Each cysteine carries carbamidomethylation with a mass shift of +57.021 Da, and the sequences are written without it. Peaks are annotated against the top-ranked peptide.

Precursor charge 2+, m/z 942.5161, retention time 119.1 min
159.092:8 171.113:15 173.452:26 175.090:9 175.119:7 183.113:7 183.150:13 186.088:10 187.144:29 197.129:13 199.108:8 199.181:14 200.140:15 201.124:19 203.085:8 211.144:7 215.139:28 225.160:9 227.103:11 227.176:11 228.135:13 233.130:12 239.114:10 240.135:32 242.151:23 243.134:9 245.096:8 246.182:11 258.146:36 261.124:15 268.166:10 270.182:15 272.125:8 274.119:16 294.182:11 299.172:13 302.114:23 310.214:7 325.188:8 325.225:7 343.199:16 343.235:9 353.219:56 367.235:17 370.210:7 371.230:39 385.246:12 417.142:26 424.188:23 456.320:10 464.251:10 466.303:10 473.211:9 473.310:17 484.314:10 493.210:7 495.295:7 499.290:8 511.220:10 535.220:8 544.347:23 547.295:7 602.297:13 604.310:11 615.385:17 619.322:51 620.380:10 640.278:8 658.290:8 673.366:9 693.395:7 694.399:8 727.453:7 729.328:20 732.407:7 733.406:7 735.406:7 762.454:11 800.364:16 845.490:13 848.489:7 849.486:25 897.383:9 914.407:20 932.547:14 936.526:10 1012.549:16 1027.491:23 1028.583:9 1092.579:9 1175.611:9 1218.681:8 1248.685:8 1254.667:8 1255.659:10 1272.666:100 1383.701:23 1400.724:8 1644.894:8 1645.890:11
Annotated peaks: 246.182 = y2, 473.310 = y4, 544.347 = y5, 615.385 = y6, 762.454 = y7, 849.486 = y8, 1012.549 = y9, 1175.611 = y10, 1272.666 = y11, 1400.724 = y12, 171.113 = b2, 270.182 = b3, 371.230 = b4, 484.314 = b5, 1383.701 = y12-NH3, 353.219 = b4-H2O, 466.303 = b5-H2O, 343.235 = a4, 456.320 = a5, 240.135 = int GVT-H2O, 258.146 = int GVT, 299.172 = int ANI, 325.188 = int TLQ-H2O, 343.199 = int TLQ, 370.210 = int AANI, 424.188 = int PYY, 511.220 = int PYYS, 658.290 = int PYYSF, 729.328 = int PYYSFA
Peptide: IGVTLQPYYSFAANIVK (99%)
Formula: C90H138N20O24
Mass error: -0.9 ppm
Share of listed intensity explained: 41%
Backbone bonds with an ion: 13 of 16
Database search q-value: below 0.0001
From protein: ABC transporter, substrate-binding protein (HMPREF0397_1686, D5REQ1)
Position in protein: 25-41
Protein's organism: Fusobacterium nucleatum
Order not shown by the fragments: I1-G2, N14-I15, V16-K17

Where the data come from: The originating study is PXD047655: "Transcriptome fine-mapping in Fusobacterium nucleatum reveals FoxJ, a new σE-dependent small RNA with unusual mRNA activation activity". This one is from Fusobacterium nucleatum subsp. nucleatum ATCC 23726. Conditions of this sample: strain: ATCC 23726; material: cells; genome: NZ_CP028109.1. The digesting enzyme was trypsin. These are HCD spectra acquired on Orbitrap Fusion.